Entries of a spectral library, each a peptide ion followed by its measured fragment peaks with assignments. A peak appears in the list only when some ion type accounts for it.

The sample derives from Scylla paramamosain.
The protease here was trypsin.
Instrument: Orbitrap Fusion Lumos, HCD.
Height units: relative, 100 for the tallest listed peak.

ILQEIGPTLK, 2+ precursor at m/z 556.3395
101.071	23	imm Q
129.102	37	y1-H2O
130.086	8	y1-NH3
147.113	19	y1
199.180	100	a2
227.175	27	b2
238.119	14	int GPT-H2O
256.129	20	int GPT
260.197	21	y2
369.213	11	int IGPT
371.192	15	int LQE
434.250	23	y8-H2O²⁺
458.297	38	y4
497.308	10	y5-H2O
515.318	92	y5
628.403	47	y6
739.436	13	y7-H2O
757.445	43	y7
867.492	19	y8-H2O
868.477	46	y8-NH3
885.504	30	y8
998.588	15	y9
Estimated confidence: 99%

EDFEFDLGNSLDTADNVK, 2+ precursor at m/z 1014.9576
102.055	9	a1
120.081	100	imm F
129.102	11	y1-H2O
130.086	6	y1-NH3
147.113	11	y1
155.082	4	int TA-H2O
173.092	4	int TA
173.128	4	int SL-CO
201.123	11	int SL
202.082	5	int NS
217.082	15	a2
227.066	20	b2-H2O
229.118	7	int DL
230.077	10	int DN
235.108	19	int DF-CO
245.077	45	b2
246.181	7	y2
249.123	18	int FE-CO
259.107	8	int FE-H2O
263.103	14	int DF
270.108	6	int DTA-H2O
277.118	32	int FE
285.156	5	int LGN
288.119	5	int DTA
301.114	7	int ADN
343.198	7	y3-NH3
360.224	13	y3
372.188	5	int LGNS
374.135	18	b3-H2O
392.145	17	b3
402.162	4	int TADN
403.146	4	int DTAD
424.184	4	int FEF
458.224	4	y4-NH3
475.251	14	y4
503.175	4	b4-H2O
546.288	11	y5
647.335	13	y6
762.362	8	y7
962.479	4	y9
1133.543	6	y11
Estimated confidence: 99%